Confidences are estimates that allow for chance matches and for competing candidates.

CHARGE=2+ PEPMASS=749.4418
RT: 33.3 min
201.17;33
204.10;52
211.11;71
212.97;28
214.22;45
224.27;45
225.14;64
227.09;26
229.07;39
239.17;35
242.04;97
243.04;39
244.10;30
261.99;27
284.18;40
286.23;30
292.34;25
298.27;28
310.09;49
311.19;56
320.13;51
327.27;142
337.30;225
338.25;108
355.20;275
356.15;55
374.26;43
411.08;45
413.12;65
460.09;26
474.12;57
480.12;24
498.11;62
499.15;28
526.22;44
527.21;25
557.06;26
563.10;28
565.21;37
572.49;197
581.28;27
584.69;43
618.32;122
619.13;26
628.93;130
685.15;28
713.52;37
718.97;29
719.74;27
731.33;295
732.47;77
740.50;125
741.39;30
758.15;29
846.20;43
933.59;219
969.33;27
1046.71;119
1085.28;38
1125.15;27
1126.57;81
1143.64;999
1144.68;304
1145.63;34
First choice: KLLPLSDLGSGGGKR
Certainty: high, 99%
Modifications: none; Monoisotopic mass: 1496.8675 Da; Precursor error: +1.0 ppm; Intensity explained: 70%; Bonds covered: 7 of 14; From protein: ATP synthase gamma chain (atpG, P37810); Residues: 187-201; Precursor neutral mass: 1496.869 Da; Order not fixed by the main ion series: K1-L2, S6-D7, G9-S10, G11-R15
Labelled peaks: 214.22 [a(2)], 224.27 [b(2)-H2O], 225.14 [b(2)-NH3], 242.04 [b(2)], 286.23 [y(2)-NH3], 327.27 [a(3)], 337.30 [b(3)-H2O], 355.20 [b(3)], 356.15 [b(3) iso1], 474.12 [y(5)], 572.49 [y(12)++], 618.32 [y(7)], 619.13 [y(7) iso1], 628.93 [y(13)++], 731.33 [y(8)], 732.47 [y(8) iso1], 740.50 [p-H2O++], 933.59 [y(10)], 1046.71 [y(11)], 1126.57 [y(12)-NH3], 1143.64 [y(12)], 1144.68 [y(12) iso1]

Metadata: Species: Bacillus subtilis subsp. subtilis NCIB 3610 = ATCC 6051 = DSM 10. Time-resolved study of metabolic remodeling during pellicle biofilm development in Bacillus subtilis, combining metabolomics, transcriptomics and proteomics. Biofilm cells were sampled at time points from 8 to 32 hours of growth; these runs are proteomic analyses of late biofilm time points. Experimental condition: strain: NCIB 3610; material: pellicle biofilm cells; time: 32 h. Cleaved with trypsin. The fragmentation method was HCD. MS2 resolution: low (0.5 m/z tolerance).